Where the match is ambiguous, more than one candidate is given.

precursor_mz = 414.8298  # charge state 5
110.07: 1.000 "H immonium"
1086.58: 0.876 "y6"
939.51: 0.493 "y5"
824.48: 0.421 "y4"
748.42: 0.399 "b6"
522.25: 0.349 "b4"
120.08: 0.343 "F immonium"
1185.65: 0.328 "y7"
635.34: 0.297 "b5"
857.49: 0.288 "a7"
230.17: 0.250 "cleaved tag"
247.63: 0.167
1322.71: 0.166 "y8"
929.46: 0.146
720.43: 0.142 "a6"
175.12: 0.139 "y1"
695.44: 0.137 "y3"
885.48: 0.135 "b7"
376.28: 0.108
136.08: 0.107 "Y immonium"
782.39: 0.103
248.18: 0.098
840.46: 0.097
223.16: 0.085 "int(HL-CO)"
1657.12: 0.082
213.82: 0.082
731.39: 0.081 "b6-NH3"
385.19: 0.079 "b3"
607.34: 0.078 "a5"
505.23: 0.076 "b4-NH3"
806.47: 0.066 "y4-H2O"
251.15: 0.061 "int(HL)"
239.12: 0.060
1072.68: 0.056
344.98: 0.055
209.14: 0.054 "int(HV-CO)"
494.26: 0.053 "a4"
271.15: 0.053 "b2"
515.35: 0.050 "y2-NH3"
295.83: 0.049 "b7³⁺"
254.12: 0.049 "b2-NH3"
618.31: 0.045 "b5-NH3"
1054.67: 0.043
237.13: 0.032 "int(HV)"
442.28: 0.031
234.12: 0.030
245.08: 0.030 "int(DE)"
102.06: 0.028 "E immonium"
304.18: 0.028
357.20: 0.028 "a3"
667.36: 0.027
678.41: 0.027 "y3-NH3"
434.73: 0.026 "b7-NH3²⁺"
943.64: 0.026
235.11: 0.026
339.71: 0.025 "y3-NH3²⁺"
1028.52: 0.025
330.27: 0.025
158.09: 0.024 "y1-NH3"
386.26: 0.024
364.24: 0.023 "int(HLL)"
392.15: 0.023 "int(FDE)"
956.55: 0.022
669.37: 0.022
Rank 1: NRNHLLHVFDEYK(+229.16)R 99%
PTMs: a TMT 6/10/11-plex tag on K13; Elemental formula: C90[13C]4H145N28[15N]O24; Monoisotopic mass: 2069.1122 Da; Precursor error: +0.2 ppm; Bond coverage: 11 of 13; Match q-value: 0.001; Protein: Annexin A4 (ANXA4, P09525); Protein positions: 201-214; Taxon: Homo sapiens

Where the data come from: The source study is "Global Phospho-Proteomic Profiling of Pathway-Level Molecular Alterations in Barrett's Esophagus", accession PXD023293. Sample species: Homo sapiens. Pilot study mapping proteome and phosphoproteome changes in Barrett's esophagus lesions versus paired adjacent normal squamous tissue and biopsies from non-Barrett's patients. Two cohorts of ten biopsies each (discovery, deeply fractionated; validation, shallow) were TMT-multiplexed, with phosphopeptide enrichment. Conditions of this sample: material: esophageal biopsy; multiplexed: Barrett's esophagus, paired adjacent normal and non-Barrett's control biopsies. Enzymatic digestion was performed using trypsin. Measurements were performed with Q Exactive HF-X as the instrument. Note that fragments of known charge are reported as if singly charged.